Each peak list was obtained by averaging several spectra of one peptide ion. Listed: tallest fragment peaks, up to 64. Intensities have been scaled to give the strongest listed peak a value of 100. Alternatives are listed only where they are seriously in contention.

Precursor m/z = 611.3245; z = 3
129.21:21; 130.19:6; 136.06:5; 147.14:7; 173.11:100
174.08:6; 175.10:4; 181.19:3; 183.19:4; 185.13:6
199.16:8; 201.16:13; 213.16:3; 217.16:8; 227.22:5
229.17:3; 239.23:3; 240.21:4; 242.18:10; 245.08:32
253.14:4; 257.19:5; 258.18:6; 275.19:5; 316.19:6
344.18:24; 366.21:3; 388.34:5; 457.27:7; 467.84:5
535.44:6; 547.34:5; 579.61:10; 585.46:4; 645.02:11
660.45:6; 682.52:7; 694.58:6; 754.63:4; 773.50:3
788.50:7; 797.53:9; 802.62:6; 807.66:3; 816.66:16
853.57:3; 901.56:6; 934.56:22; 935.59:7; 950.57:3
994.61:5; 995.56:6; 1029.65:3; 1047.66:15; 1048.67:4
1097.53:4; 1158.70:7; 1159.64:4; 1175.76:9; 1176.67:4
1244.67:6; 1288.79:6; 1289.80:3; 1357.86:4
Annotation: 147.14 -> y1; 275.19 -> y2; 388.34 -> y3; 535.44 -> y4; 682.52 -> y5; 797.53 -> y6; 934.56 -> y7; 467.84 -> y7++; 1047.66 -> y8; 1175.76 -> y9; 1288.79 -> y10; 645.02 -> y10++; 694.58 -> y11++; 816.66 -> y13++; 201.16 -> b2; 316.19 -> b3; 129.21 -> y1-H2O; 258.18 -> y2-NH3; 1029.65 -> y8-H2O; 1158.70 -> y9-NH3; 579.61 -> y9-H2O++; 183.19 -> b2-H2O; 173.11 -> a2; 935.59 -> y7 iso1; 1048.67 -> y8 iso1; 1159.64 -> y9-NH3 iso1; 1176.67 -> y9 iso1; 1289.80 -> y10 iso1
Best match: SIDEVIQIHDFFLQK
Confidence: near certain
Alternative assignments: -
Formula: C85H130N20O25
Order taken from the database: S1-I2

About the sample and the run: In terms of species, the sample is from Zea mays. Ion dissociation was performed by HCD. Fragment masses are of low resolution, good to about 0.5 m/z.